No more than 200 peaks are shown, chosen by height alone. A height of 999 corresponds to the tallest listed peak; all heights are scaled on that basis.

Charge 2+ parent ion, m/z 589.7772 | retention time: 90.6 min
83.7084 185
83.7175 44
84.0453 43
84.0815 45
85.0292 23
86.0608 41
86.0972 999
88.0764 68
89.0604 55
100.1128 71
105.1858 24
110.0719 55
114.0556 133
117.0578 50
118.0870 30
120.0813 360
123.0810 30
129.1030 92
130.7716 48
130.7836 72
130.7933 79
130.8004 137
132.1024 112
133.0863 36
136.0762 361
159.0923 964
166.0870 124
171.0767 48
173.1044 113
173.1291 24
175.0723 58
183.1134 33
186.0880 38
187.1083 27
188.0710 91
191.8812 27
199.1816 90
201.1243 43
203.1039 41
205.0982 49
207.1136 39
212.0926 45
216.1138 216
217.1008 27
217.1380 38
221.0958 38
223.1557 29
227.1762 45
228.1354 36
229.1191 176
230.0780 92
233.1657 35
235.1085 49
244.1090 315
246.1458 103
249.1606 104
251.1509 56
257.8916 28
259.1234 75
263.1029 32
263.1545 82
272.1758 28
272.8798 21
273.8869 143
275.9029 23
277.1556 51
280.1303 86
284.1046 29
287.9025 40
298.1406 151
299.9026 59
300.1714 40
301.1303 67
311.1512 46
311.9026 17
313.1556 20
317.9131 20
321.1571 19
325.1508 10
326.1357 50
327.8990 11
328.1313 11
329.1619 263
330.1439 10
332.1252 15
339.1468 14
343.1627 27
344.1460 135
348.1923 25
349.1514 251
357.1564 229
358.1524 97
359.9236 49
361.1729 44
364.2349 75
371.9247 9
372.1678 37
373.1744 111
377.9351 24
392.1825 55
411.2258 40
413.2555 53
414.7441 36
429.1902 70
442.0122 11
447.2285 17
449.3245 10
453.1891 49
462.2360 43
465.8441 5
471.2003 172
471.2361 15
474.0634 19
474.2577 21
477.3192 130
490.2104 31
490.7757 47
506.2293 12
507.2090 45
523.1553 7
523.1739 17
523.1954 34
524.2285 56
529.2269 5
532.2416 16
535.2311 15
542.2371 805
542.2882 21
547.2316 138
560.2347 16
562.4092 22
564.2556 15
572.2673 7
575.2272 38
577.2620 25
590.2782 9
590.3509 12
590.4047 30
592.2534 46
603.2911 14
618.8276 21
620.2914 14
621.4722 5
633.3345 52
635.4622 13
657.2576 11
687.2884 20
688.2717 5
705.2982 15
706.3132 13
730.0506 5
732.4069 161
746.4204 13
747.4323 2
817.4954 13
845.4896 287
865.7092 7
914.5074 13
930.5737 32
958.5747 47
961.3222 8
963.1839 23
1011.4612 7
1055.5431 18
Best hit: [Acetyl]-AGWNAYIDNL
Assignment confidence: 0.99
Chemical formula: C54H75N13O17
Monoisotopic mass: 1177.5404 Da
Error: -0.5 ppm
Explained intensity: 53%
Backbone bonds with an ion: 9 of 9
Protein match: Profilin-1 (PFN1, P07737)
Measured neutral mass: 1177.540 Da
Order not shown by the fragments: none
Peak annotations:
imm L/I	86.0972
imm W	159.0923
b5	542.2371
imm Y	136.0762
int(GW)	244.1090
a3	329.1619
int(NAY)	349.1514
b3	357.1564
int(GW-CO)	216.1138
y2-NH3	229.1191
b4	471.2003
y3-NH3	344.1460
b1	114.0556
y1	132.1024
int(YI-CO)	249.1606
y2	246.1458
int(GWN)	358.1524
int(DN)	230.0780
int(GWNA)	429.1902
int(WN)	301.1303
b5-H2O	524.2285
int(YID)	392.1825
int(YI)	277.1556
b4-H2O	453.1891
int(AY)	235.1085
b2	171.0767
y3	361.1729
int(NAYI)	462.2360
a1	86.0608
int(AY-CO)	207.1136
int(NA)	186.0880
int(WNA)	372.1678
y2-H2O	228.1354
y3-H2O	343.1627
int(AYI)	348.1923
y4	474.2577
b6-H2O	687.2884
int(WNAY)	535.2311
b6	705.2982
y5-NH3	620.2914
b3-H2O	339.1468
int(YIDN)	506.2293
b6-NH3	688.2717

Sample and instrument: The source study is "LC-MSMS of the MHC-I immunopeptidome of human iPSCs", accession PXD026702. Origin (species): Homo sapiens. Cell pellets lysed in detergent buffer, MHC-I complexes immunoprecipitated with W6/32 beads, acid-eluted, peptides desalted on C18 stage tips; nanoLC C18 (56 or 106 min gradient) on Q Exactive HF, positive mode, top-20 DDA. Recorded for this sample: strain: Fibro-iPSC; material: cells; treatment: interferon gamma; dose: 40 ng/mL; time: 72 hours; extract: MHC class I immunoprecipitation (W6/32). The analysis was done without digesting the sample with a protease. The mass spectrometer used for acquisition was Q Exactive HF.